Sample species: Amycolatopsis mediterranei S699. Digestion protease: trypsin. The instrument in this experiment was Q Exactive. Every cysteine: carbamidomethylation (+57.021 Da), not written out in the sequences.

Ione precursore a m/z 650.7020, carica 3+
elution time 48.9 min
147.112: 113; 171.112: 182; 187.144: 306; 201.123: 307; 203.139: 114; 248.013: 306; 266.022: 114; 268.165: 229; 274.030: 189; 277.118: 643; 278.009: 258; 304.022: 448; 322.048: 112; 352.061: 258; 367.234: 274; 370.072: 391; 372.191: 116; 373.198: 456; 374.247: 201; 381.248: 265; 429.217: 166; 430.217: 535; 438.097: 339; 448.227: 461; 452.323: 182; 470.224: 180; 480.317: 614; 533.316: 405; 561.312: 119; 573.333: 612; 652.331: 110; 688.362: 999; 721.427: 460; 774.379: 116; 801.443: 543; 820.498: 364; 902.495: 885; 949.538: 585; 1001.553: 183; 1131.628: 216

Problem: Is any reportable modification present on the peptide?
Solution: Negative.

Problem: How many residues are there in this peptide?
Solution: Its length is 19 residues.

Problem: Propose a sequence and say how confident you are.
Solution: LPVAVPSGVEVTIDGQQIK
Conf.: almost certain

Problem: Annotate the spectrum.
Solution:
147.112: y1
573.333: y5
688.362: y6
801.443: y7
902.495: y8
1001.553: y9
381.248: b4
480.317: b5
721.427: b8
820.498: b9
949.538: b10
1131.628: b12-H2O
452.323: a5
171.112: int(VA)
201.123: int(VT)
268.165: int(PVA)
367.234: int(PVAV)
470.224: int(PSGVE)

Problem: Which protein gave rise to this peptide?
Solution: Large ribosomal subunit protein uL6 (rplF, A0A9R0NRB1), residues 7 to 25.

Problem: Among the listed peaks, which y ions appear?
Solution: y1, y5, y6, y7, y8 and y9.